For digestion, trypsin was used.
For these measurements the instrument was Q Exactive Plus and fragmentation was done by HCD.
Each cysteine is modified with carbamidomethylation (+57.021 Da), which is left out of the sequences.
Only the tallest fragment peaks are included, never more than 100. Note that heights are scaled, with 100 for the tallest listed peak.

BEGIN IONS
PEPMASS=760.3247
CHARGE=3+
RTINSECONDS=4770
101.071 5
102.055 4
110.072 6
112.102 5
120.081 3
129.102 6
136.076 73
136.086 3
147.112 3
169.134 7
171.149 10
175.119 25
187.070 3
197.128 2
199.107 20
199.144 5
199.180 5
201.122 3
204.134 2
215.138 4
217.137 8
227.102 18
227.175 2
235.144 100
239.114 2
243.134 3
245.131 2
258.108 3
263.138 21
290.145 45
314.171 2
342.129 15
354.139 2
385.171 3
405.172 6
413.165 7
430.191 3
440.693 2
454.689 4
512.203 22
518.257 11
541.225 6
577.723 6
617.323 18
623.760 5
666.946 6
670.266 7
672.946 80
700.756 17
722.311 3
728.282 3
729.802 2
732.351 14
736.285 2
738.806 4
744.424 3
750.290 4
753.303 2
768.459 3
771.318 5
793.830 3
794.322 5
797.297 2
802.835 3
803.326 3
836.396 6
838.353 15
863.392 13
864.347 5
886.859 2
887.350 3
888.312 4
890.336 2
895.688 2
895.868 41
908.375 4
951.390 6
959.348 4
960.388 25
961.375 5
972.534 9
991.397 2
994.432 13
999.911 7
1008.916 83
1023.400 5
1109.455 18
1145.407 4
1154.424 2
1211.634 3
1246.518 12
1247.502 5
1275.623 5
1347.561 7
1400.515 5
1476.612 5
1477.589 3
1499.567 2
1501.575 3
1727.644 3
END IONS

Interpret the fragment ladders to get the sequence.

Charge 3+ and m/z 760.3247 put the neutral mass of the precursor at 2277.952 Da.

y series (read from the C-terminus; start 19.018, water plus a proton):
y1 175.119: +156.101 = R
y2 290.145: +115.026 = D
y3 405.172: +115.027 = D
y4 518.257: +113.085 = L/I
y5 617.323: +99.066 = V
y6 732.351: +115.028 = D
y7 863.392: +131.041 = M
y8 994.432: +131.040 = M
y9 1109.455: +115.023 = D
y10 1246.518: +137.063 = H
y11 1347.561: +101.043 = T
y12 1476.612: +129.051 = E
Delta mass, final y ion to intact peptide (MH+): 802.35 = an unresolved gap

From these steps alone: <802.35>ETHDMMDVLDDR. Read L as L or I.

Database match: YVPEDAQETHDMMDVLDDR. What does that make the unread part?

YVPEDAQ weighs 802.350, for the gap of 802.35.
The whole peptide comes to 2277.952 Da, against 2277.952 measured.

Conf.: 99%
Peak annotations: 235.144 a2 | 1008.916 y17^2 | 672.946 y17^3 | 136.076 imm(Y) | 290.145 y2 | 895.868 y15^2 | 175.119 y1 | 960.388 y16^2 | 263.138 b2 | 199.107 internal-PE-CO | 617.323 y5 | 1109.455 y9 | 227.102 internal-PE | 838.353 y14^2 | 342.129 internal-PED | 732.351 y6 | 863.392 y7 | 994.432 y8 | 1246.518 y10 | 518.257 y4 | 670.266 internal-PEDAQE | 413.165 internal-PEDA | 1347.561 y11 | 169.134 internal-VP-CO | 999.911 y17-H2O^2 | 405.172 y3 | 541.225 internal-PEDAQ | 110.072 imm(H) | 951.390 y16-H2O^2 | 623.760 y10^2 | 101.071 imm(Q) | 1476.612 y12 | 794.322 y13-NH3^2 | 738.806 y12^2 | 102.055 imm(E) | 187.070 internal-DA | 887.350 y15-NH3^2 | 793.830 y13-H2O^2 | 802.835 y13^2 | 430.191 internal-AQET | 258.108 internal-QE | 354.139 internal-THD | 245.131 b2-H2O | 729.802 y12-H2O^2 | 886.859 y15-H2O^2 | 239.114 internal-TH | 197.128 internal-VP